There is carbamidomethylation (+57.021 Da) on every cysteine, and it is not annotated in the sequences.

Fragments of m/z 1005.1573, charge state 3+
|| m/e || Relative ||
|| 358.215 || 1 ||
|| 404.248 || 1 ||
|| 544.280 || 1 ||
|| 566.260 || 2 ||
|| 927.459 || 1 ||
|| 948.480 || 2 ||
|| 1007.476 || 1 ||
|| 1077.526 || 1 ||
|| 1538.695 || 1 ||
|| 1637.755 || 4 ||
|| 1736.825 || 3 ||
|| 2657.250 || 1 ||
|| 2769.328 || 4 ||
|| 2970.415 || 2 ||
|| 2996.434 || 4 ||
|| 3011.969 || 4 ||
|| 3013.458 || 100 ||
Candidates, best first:
1. MLLADQGQSWKEEVVTVETWQEGSLK with a sodium ion in place of a proton (+21.982 Da); the site is not settled 0.40
Peak labels: y4 = 404.25; y8 = 948.48; y9 = 1077.53; y24 = 2769.33; b3 = 358.22; b5 = 566.26; b13 = 1538.70; b14 = 1637.76; b15 = 1736.83; precursor = 3013.46

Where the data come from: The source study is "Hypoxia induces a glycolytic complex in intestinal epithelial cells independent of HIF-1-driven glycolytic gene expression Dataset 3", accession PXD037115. Material from Homo sapiens was analysed. Experimental condition: strain: Caco-2; material: cells. Digestion: trypsin. The experiment used Q Exactive as its mass spectrometer. Processing: isotope clusters collapsed and converted to charge 1; other peaks left as measured.